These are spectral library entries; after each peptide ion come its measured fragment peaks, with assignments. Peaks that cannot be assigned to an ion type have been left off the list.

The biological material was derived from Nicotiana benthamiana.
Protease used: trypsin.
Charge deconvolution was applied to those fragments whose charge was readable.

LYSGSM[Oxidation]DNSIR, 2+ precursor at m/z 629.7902
136.076: 590 imm. Y
175.119: 159 y1
223.108: 45 internal YS-28
249.159: 640 a2
251.102: 39 internal YS
277.155: 219 b2
288.203: 30 y2
375.235: 48 y3
489.277: 146 y4
604.303: 100 y5
751.338: 60 y6
774.376: 30 y7-64
831.395: 102 y8-64
838.371: 118 y7
895.393: 250 y8
918.424: 535 y9-64
964.415: 143 y9-18
982.424: 999 y9
1081.484: 50 y10-64
1127.478: 61 y10-18
1145.487: 155 y10
Probability correct: 99%

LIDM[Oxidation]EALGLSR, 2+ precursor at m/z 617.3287
175.119: 207 y1
199.180: 801 a2
227.175: 194 b2
240.134: 83 internal GLS-18
258.145: 150 internal GLS
262.151: 101 y2
342.202: 267 b3
375.235: 68 y3
392.112: 69 internal DM[Oxidation]E
432.256: 314 y4
545.340: 249 y5
745.419: 323 y7
828.459: 76 y8-64
892.454: 223 y8
943.483: 712 y9-64
989.471: 76 y9-18
1007.482: 999 y9
1056.562: 60 y10-64
1120.566: 112 y10
Probability correct: 99%

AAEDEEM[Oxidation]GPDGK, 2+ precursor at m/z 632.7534
102.055: 277 imm. E
115.087: 805 a2
129.102: 81 y1-18
143.081: 987 b2
147.113: 63 y1
173.092: 117 internal AE-28
201.087: 122 internal AE
204.134: 366 y2
217.082: 39 internal ED-28
227.066: 49 internal ED-18
244.129: 33 a3
245.077: 129 internal ED
272.124: 142 b3
316.114: 60 internal AED
319.162: 38 y3
374.120: 74 internal EDE
375.160: 32 y7^2
387.151: 75 b4
416.215: 120 y4
417.143: 35 internal M[Oxidation]GPD
455.226: 42 y5-18
473.235: 652 y5
497.195: 37 y9^2
552.710: 63 y10-18^2
556.272: 54 y6-64
561.719: 72 y10^2
597.233: 29 y11^2
620.271: 280 y6
623.751: 23 p-18^2
645.236: 35 b6
685.313: 62 y7-64
731.305: 79 y7-18
749.312: 408 y7
814.358: 49 y8-64
849.299: 33 b8
860.344: 76 y8-18
878.355: 322 y8
929.383: 221 y9-64
975.373: 58 y9-18
993.382: 999 y9
1058.427: 199 y10-64
1104.417: 115 y10-18
1122.425: 583 y10
1193.470: 53 y11
Probability correct: 99%